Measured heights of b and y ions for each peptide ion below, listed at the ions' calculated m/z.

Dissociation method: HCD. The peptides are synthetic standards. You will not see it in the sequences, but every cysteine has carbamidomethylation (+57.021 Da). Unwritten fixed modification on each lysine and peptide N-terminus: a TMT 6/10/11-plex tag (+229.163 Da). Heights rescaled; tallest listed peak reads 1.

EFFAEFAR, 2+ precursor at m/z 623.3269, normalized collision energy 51
175.119, int 1.000 [y1]
246.156, int 0.150 [y2]
359.213, int 0.930 [b1]
393.224, int 0.250 [y3]
506.281, int 0.870 [b2]
522.267, int 0.040 [y4]
593.304, int 0.060 [y5]
653.350, int 0.650 [b3]
724.387, int 0.290 [b4]
740.373, int 0.040 [y6]
853.429, int 0.080 [b5]
887.441, int 0.050 [y7]

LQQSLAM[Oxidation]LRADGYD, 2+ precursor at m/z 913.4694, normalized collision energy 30
297.108, int 0.021 [y2]
343.254, int 0.468 [b1]
471.313, int 0.245 [b2]
540.194, int 0.021 [y5]
599.371, int 0.160 [b3]
643.876, int 0.074 [b9^2+]
679.395, int 0.032 [b10^2+]
686.403, int 0.117 [b4]
696.295, int 0.043 [y6]
736.908, int 1.000 [b11^2+]
765.419, int 0.074 [b12^2+]
799.488, int 0.160 [b5]
809.379, int 0.074 [y7]
846.951, int 0.521 [b13^2+]
870.525, int 0.202 [b6]
1017.560, int 0.064 [b7]
1027.451, int 0.043 [y9]
1130.644, int 0.032 [b8]
1140.535, int 0.021 [y10]
1227.567, int 0.043 [y11]
1355.626, int 0.032 [y12]
1483.685, int 0.064 [y13]

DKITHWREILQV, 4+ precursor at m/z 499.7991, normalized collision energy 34
118.086, int 0.150 [y1]
345.197, int 0.060 [b1]
351.731, int 0.030 [b2^2+]
408.273, int 0.070 [b3^2+]
458.797, int 0.150 [b4^2+]
465.947, int 0.060 [b7^3+]
508.961, int 0.670 [b8^3+]
527.326, int 0.070 [b5^2+]
546.656, int 1.000 [b9^3+]
584.350, int 0.910 [b10^3+]
627.037, int 0.390 [b11^3+]
762.938, int 0.060 [b8^2+]
819.480, int 0.100 [b9^2+]
876.022, int 0.070 [b10^2+]

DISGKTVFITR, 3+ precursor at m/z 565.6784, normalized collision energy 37
175.119, int 0.889 [y1]
276.167, int 0.056 [y2]
345.197, int 0.486 [b1]
389.251, int 0.056 [y3]
458.281, int 0.167 [b2]
480.300, int 0.167 [b5^2+]
530.824, int 0.389 [b6^2+]
536.319, int 0.111 [y4]
545.313, int 0.097 [b3]
575.861, int 0.111 [y8^2+]
580.358, int 0.778 [b7^2+]
602.335, int 0.056 [b4]
619.377, int 0.306 [y9^2+]
635.388, int 0.083 [y5]
653.892, int 1.000 [b8^2+]
675.919, int 0.681 [y10^2+]
710.434, int 0.375 [b9^2+]
736.435, int 0.306 [y6]
760.958, int 0.444 [b10^2+]
1237.747, int 0.028 [y9]

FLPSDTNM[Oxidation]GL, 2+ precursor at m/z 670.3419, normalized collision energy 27
189.123, int 0.074 [y2]
336.159, int 0.426 [y3]
377.239, int 0.074 [b1]
450.202, int 0.111 [y4]
490.323, int 1.000 [b2]
551.249, int 0.074 [y5]
587.375, int 0.037 [b3]
674.407, int 0.241 [b4]
789.434, int 0.463 [b5]
850.361, int 0.185 [y8]
890.482, int 0.407 [b6]
1004.525, int 0.556 [b7]
1151.560, int 0.056 [b8]
1208.582, int 0.056 [b9]